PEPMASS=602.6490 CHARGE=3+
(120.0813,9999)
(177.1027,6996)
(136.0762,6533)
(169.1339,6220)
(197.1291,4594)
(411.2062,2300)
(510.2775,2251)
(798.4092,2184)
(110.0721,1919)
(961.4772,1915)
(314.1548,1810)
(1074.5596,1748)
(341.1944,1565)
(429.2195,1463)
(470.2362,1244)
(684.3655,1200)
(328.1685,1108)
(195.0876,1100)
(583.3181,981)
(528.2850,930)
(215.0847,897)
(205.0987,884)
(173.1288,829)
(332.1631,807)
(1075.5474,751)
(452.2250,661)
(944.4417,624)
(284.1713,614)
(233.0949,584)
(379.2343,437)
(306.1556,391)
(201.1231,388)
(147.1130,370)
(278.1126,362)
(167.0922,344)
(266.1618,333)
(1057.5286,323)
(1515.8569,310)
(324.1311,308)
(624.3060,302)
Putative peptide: GFPVMTVIYNTLEGHK [0.99]
Modifications: none
Molecular formula: C83H128N20O23S
Matched intensity: 90%
Bond coverage: 10 of 15
Protein: Solute-binding protein family 5 domain-containing protein (HMPREF9195_01266, A0AA87NS15)
Residues: 373-388
Ions assigned:
(120.0813,9999) (F immonium)
(177.1027,6996) (a2)
(136.0762,6533) (Y immonium)
(169.1339,6220) (int(PV-CO))
(197.1291,4594) (int(PV))
(411.2062,2300) (?)
(510.2775,2251) (?)
(798.4092,2184) (y7)
(110.0721,1919) (H immonium)
(961.4772,1915) (y8)
(314.1548,1810) (int(VMT-H2O))
(1074.5596,1748) (y9)
(341.1944,1565) (y3)
(429.2195,1463) (int(PVMT))
(470.2362,1244) (y4)
(684.3655,1200) (y6)
(328.1685,1108) (int(PVM))
(195.0876,1100) (int(GH))
(583.3181,981) (y5)
(528.2850,930) (int(PVMTV))
(215.0847,897) (int(MT-H2O))
(205.0987,884) (b2)
(173.1288,829) (int(TV-CO))
(332.1631,807) (int(VMT))
(1075.5474,751) (?)
(452.2250,661) (y4-H2O)
(944.4417,624) (y8-NH3)
(284.1713,614) (y2)
(233.0949,584) (int(MT))
(379.2343,437) (?)
(306.1556,391) (?)
(201.1231,388) (int(TV))
(147.1130,370) (y1)
(278.1126,362) (int(YN))
(167.0922,344) (int(GH-CO))
(266.1618,333) (y2-H2O)
(1057.5286,323) (y9-NH3)
(1515.8569,310) (?)
(324.1311,308) (int(EGH))
(624.3060,302) (?)

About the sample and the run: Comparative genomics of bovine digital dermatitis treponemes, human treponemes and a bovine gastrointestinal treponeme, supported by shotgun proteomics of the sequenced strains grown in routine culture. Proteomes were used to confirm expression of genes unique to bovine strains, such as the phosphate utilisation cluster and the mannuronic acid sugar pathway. The sample: material: cell pellet. Digestion of the proteins employed trypsin. MS used: Q Exactive.